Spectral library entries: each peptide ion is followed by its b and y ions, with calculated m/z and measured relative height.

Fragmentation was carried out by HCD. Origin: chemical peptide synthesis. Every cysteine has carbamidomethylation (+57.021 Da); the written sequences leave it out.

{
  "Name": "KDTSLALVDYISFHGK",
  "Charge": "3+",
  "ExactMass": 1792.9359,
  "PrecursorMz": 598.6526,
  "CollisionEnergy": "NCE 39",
  "msms": [[147.11, 21, "y1"], [173.09, 3, "b3++"], [204.13, 26, "y2"], [244.13, 23, "b2"], [308.67, 2, "b6++"], [341.19, 100, "y3"], [344.69, 2, "y6++"], [345.18, 9, "b3"], [365.21, 2, "b7++"], [426.22, 2, "y7++"], [432.21, 5, "b4"], [472.26, 2, "b9++"], [488.26, 28, "y4"], [545.29, 29, "b5"], [575.29, 88, "y5"], [616.33, 93, "b6"], [688.38, 41, "y6"], [729.41, 67, "b7"], [828.48, 8, "b8"], [833.43, 3, "y15++"], [851.44, 24, "y7"], [943.51, 24, "b9"], [966.47, 43, "y8"], [1065.54, 9, "y9"], [1106.57, 3, "b10"], [1178.62, 3, "y10"]]
}

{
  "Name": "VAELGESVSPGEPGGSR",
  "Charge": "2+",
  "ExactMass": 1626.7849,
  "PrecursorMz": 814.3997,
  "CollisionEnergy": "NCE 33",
  "msms": [[171.11, 40, "b2"], [175.12, 5, "y1"], [300.16, 58, "b3"], [378.69, 2, "y8++"], [413.24, 7, "b4"], [470.26, 4, "b5"], [473.25, 79, "y5"], [599.30, 6, "b6"], [602.29, 2, "y6"], [659.31, 9, "y7"], [686.34, 5, "b7"], [756.36, 91, "y8"], [843.40, 100, "y9"], [942.46, 28, "y10"], [1029.50, 45, "y11"], [1158.54, 14, "y12"], [1215.56, 50, "y13"], [1328.64, 12, "y14"], [1457.69, 3, "y15"]]
}

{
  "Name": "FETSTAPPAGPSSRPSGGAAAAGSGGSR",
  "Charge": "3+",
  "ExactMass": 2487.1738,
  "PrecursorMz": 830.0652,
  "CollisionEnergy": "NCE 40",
  "msms": [[175.12, 20, "y1"], [262.15, 4, "y2"], [277.12, 25, "b2"], [378.17, 5, "b3"], [520.25, 4, "y6"], [551.77, 5, "y14++"], [591.28, 8, "y7"], [662.32, 4, "y8"], [733.36, 6, "y9"], [765.37, 4, "y18++"], [793.89, 25, "y19++"], [829.40, 22, "y20++"], [861.42, 7, "y11"], [877.93, 43, "y21++"], [878.42, 30, "b19++"], [918.44, 33, "y12"], [926.46, 100, "y22++"], [961.97, 18, "y23++"], [1012.50, 5, "y24++"], [1056.01, 5, "y25++"], [1056.50, 10, "b11"], [1102.52, 30, "y14"], [1106.54, 6, "y26++"]]
}

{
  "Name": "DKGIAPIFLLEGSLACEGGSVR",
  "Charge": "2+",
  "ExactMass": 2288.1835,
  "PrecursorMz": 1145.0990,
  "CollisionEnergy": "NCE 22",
  "msms": [[175.12, 34, "y1"], [414.23, 53, "b4"], [475.26, 27, "y5"], [485.27, 100, "b5"], [695.41, 47, "b7"], [764.34, 28, "y7"], [835.37, 41, "y8"], [842.48, 28, "b8"], [938.49, 35, "y18++"], [955.56, 29, "b9"], [1023.54, 32, "y20++"], [1035.49, 24, "y10"], [1068.65, 29, "b10"], [1087.59, 92, "y21++"], [1092.51, 77, "y11"], [1221.55, 46, "y12"], [1334.64, 55, "y13"], [1525.86, 21, "b15"]]
}

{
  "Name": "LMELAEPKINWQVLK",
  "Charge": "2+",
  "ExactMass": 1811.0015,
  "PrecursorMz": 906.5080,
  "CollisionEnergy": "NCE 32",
  "msms": [[147.11, 41, "y1"], [245.13, 48, "b2"], [260.20, 32, "y2"], [359.27, 8, "y3"], [374.17, 59, "b3"], [487.26, 14, "b4"], [558.30, 13, "b5"], [563.34, 21, "y9++"], [663.38, 12, "y11++"], [673.40, 9, "y5"], [687.34, 11, "b6"], [719.92, 15, "y12++"], [784.45, 19, "y13++"], [787.45, 17, "y6"], [849.97, 8, "y14++"], [900.53, 17, "y7"], [1028.63, 7, "y8"], [1125.68, 100, "y9"], [1139.61, 8, "b10"], [1254.72, 17, "y10"], [1325.76, 30, "y11"], [1438.84, 5, "y12"], [1453.75, 6, "b12"], [1552.82, 11, "b13"], [1567.88, 7, "y13"]]
}

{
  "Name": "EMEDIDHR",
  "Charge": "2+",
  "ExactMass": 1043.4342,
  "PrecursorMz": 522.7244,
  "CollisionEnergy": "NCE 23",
  "msms": [[175.12, 14, "y1"], [261.09, 36, "b2"], [270.65, 2, "y4++"], [312.18, 68, "y2"], [328.16, 11, "y5++"], [390.13, 10, "b3"], [392.68, 34, "y6++"], [427.20, 55, "y3"], [458.20, 44, "y7++"], [505.16, 10, "b4"], [540.29, 38, "y4"], [618.24, 7, "b5"], [655.32, 54, "y5"], [733.27, 6, "b6"], [784.36, 100, "y6"], [870.33, 7, "b7"], [915.40, 2, "y7"]]
}

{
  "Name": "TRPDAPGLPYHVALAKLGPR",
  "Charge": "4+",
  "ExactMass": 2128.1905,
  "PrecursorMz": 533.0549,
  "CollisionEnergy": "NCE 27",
  "msms": [[175.12, 1, "y1"], [258.16, 2, "b2"], [272.17, 2, "y2"], [319.67, 3, "b6++"], [329.19, 5, "y3"], [348.18, 11, "b7++"], [354.56, 2, "y10+++"], [404.72, 10, "b8++"], [413.27, 2, "y8++"], [441.26, 77, "y12+++"], [442.28, 13, "y4"], [462.80, 4, "y9++"], [470.24, 7, "b4"], [478.96, 2, "y13+++"], [530.32, 13, "y15+++"], [531.33, 21, "y10++"], [541.27, 18, "b5"], [570.37, 3, "y5"], [601.01, 2, "b17+++"], [603.31, 2, "b11++"], [612.86, 11, "y11++"], [641.41, 2, "y6"], [661.39, 100, "y12++"], [688.36, 4, "b13++"], [695.35, 56, "b7"], [717.93, 2, "y13++"], [744.90, 3, "b14++"], [746.44, 9, "y14++"], [780.42, 8, "b15++"], [794.97, 3, "y15++"], [808.43, 29, "b8"], [825.53, 5, "y8"], [924.60, 2, "y9"]]
}

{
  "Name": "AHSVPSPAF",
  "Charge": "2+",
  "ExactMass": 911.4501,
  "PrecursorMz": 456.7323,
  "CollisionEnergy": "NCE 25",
  "msms": [[166.09, 100, "y1"], [209.10, 5, "b2"], [237.12, 2, "y2"], [246.63, 1, "b5++"], [290.15, 2, "b6++"], [296.14, 3, "b3"], [334.18, 27, "y3"], [338.67, 15, "b7++"], [374.19, 10, "b8++"], [395.20, 20, "b4"], [421.21, 2, "y4"], [421.21, 2, "y8++"], [492.26, 1, "b5"], [518.26, 3, "y5"], [579.29, 49, "b6"], [676.34, 1, "b7"], [747.38, 79, "b8"]]
}

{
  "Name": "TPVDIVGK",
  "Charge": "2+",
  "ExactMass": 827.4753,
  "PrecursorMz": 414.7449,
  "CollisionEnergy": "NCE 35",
  "msms": [[147.11, 35, "y1"], [199.11, 24, "b2"], [204.13, 55, "y2"], [298.18, 8, "b3"], [303.20, 34, "y3"], [364.22, 100, "y7++"], [413.20, 9, "b4"], [416.29, 18, "y4"], [526.29, 7, "b5"], [531.31, 64, "y5"], [630.38, 58, "y6"], [727.43, 21, "y7"]]
}

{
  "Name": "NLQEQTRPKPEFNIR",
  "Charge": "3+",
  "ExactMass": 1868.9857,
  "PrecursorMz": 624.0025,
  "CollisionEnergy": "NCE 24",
  "msms": [[175.12, 4, "y1"], [228.13, 17, "b2"], [356.19, 8, "b3"], [388.21, 6, "y6++"], [435.73, 2, "b7++"], [485.24, 4, "b4"], [500.78, 4, "y8++"], [548.30, 19, "b9++"], [549.31, 2, "y4"], [578.83, 3, "y9++"], [629.36, 12, "y10++"], [693.39, 15, "y11++"], [714.34, 2, "b6"], [757.91, 48, "y12++"], [775.41, 12, "y6"], [791.90, 2, "b13++"], [821.94, 100, "y13++"], [848.44, 3, "b14++"], [870.44, 5, "b7"], [1000.56, 4, "y8"]]
}